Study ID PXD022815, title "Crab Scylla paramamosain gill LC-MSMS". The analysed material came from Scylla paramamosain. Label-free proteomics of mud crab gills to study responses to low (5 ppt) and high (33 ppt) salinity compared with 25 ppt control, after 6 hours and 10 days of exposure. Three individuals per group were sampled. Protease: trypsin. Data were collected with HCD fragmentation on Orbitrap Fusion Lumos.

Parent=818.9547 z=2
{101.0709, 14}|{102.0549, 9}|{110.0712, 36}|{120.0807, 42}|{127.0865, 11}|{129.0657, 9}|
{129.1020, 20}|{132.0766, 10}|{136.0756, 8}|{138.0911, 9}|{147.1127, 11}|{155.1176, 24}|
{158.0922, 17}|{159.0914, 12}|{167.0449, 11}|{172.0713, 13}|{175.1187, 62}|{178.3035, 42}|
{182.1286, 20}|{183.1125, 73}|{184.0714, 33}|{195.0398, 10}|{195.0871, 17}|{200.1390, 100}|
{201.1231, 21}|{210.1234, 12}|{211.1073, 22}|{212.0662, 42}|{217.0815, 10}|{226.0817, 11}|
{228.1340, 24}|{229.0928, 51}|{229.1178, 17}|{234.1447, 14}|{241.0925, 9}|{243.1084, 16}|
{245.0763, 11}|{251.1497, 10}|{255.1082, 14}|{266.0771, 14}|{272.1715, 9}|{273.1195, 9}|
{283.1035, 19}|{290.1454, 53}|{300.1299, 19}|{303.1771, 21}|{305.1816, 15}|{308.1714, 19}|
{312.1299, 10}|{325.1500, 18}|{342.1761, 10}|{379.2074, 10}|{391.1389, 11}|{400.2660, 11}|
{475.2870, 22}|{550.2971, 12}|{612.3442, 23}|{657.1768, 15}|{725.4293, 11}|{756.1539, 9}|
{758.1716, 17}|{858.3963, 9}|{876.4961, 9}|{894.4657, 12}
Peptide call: QVNQSLLELHGIASK
Match probability: 99%
Modifications: none
Calculated monoisotopic mass: 1635.8944 Da
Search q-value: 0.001
Observed mass: 1635.895 Da
Annotated peaks:
{101.0709, 14} (a(1))|{102.0549, 9} (imm E)|{110.0712, 36} (imm H)|{120.0807, 42} (n/a)|{127.0865, 11} (n/a)|{129.0657, 9} (n/a)|
{129.1020, 20} (y(1)-H2O)|{132.0766, 10} (n/a)|{136.0756, 8} (n/a)|{138.0911, 9} (n/a)|{147.1127, 11} (y(1))|{155.1176, 24} (n/a)|
{158.0922, 17} (n/a)|{159.0914, 12} (n/a)|{167.0449, 11} (n/a)|{172.0713, 13} (n/a)|{175.1187, 62} (n/a)|{178.3035, 42} (n/a)|
{182.1286, 20} (n/a)|{183.1125, 73} (n/a)|{184.0714, 33} (n/a)|{195.0398, 10} (n/a)|{195.0871, 17} (n/a)|{200.1390, 100} (a(2))|
{201.1231, 21} (n/a)|{210.1234, 12} (b(2)-H2O)|{211.1073, 22} (b(2)-NH3)|{212.0662, 42} (n/a)|{217.0815, 10} (n/a)|{226.0817, 11} (n/a)|
{228.1340, 24} (b(2))|{229.0928, 51} (n/a)|{229.1178, 17} (n/a)|{234.1447, 14} (y(2))|{241.0925, 9} (n/a)|{243.1084, 16} (n/a)|
{245.0763, 11} (n/a)|{251.1497, 10} (n/a)|{255.1082, 14} (n/a)|{266.0771, 14} (n/a)|{272.1715, 9} (n/a)|{273.1195, 9} (n/a)|
{283.1035, 19} (n/a)|{290.1454, 53} (n/a)|{300.1299, 19} (n/a)|{303.1771, 21} (n/a)|{305.1816, 15} (y(3))|{308.1714, 19} (internal LHG)|
{312.1299, 10} (n/a)|{325.1500, 18} (b(3)-NH3)|{342.1761, 10} (b(3))|{379.2074, 10} (internal HGIA)|{391.1389, 11} (n/a)|{400.2660, 11} (n/a)|
{475.2870, 22} (y(5))|{550.2971, 12} (n/a)|{612.3442, 23} (y(6))|{657.1768, 15} (n/a)|{725.4293, 11} (y(7))|{756.1539, 9} (n/a)|
{758.1716, 17} (n/a)|{858.3963, 9} (n/a)|{876.4961, 9} (n/a)|{894.4657, 12} (b(8)-H2O)